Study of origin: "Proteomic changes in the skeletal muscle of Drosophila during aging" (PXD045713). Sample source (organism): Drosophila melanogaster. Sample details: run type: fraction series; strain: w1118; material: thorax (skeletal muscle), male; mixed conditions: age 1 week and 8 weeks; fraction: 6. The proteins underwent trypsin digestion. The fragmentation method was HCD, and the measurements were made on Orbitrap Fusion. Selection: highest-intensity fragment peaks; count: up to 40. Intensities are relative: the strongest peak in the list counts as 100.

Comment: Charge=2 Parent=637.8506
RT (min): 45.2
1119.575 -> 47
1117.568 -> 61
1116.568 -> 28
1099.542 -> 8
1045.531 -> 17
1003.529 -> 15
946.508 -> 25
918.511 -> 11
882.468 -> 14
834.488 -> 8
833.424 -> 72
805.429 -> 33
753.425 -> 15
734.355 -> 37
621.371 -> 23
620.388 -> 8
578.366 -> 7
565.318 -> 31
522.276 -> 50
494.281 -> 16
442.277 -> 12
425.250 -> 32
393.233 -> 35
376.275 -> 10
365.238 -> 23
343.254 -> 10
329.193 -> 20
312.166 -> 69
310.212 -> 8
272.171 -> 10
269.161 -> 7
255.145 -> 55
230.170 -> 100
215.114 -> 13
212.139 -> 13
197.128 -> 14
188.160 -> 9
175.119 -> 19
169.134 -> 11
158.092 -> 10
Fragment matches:
y1 175.119
y2 272.171
y3 329.193
y4 442.277
y7 753.425
y8 882.468
b1 393.233
b2 522.276
b4 734.355
b5 833.424
b6 946.508
b7 1003.529
y1-NH3 158.092
y2-NH3 255.145
y3-NH3 312.166
y4-NH3 425.250
y6-NH3 621.371
a1 365.238
a2 494.281
a5 805.429
a6 918.511
int. PV-CO 169.134
int. PV 197.128
int. PVL 310.212
tag ion 230.170
Interpretation: [TMT6plex]-YEDPVLGPR
Confidence: 98%
Molecular formula: C55[13C]4H92N13[15N]O17 | Precursor mass error: -0.2 ppm | Share of listed intensity explained: 72%